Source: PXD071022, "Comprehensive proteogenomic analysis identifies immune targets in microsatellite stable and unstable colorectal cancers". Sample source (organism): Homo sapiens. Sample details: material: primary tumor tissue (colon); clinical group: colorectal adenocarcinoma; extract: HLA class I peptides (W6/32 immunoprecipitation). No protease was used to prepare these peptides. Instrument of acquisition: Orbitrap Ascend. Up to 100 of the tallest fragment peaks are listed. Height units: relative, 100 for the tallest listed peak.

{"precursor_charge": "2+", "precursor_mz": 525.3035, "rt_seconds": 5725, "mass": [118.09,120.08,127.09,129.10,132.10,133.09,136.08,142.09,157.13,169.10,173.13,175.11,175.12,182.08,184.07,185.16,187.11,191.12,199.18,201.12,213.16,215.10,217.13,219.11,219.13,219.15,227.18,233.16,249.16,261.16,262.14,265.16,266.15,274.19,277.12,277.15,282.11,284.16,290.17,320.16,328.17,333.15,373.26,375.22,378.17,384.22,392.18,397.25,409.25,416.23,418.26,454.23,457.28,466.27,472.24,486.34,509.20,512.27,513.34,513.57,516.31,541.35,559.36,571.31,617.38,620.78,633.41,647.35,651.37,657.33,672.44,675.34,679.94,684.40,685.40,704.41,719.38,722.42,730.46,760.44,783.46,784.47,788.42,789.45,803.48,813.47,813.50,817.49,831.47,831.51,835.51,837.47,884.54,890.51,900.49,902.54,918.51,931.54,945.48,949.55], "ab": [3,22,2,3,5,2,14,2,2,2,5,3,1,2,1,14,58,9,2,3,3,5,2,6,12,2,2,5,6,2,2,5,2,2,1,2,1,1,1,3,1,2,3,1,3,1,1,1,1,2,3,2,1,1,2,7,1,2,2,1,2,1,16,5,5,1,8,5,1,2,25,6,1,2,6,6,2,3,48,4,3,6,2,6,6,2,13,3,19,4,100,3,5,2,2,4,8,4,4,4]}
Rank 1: DVYIRIASL - 99%
Mods: none; Elemental formula: C48H80N12O14; Calculated mass: 1048.5917 Da; Mass error: +0.7 ppm; Taxon: Homo sapiens
Ion assignments: y1 +L = 132.10; y2 +S = 219.13; y3 +A = 290.17; y5 +RI = 559.36; y6 +I = 672.44; y7 +Y = 835.51; y7²⁺ = 418.26; b2 +DV = 215.10; b3 +Y = 378.17; b5 +IR = 647.35; b6 +I = 760.44; b7 +A = 831.47; b8 +S = 918.51; y2-H2O = 201.12; y5-H2O = 541.35; y7-H2O = 817.49; y7-H2O²⁺ = 409.25; b7-H2O = 813.47; b8-H2O = 900.49; a2 = 187.11; a7 = 803.48; a8 = 890.51; internal YI-CO = 249.16; internal YI = 277.15; imm. Y = 136.08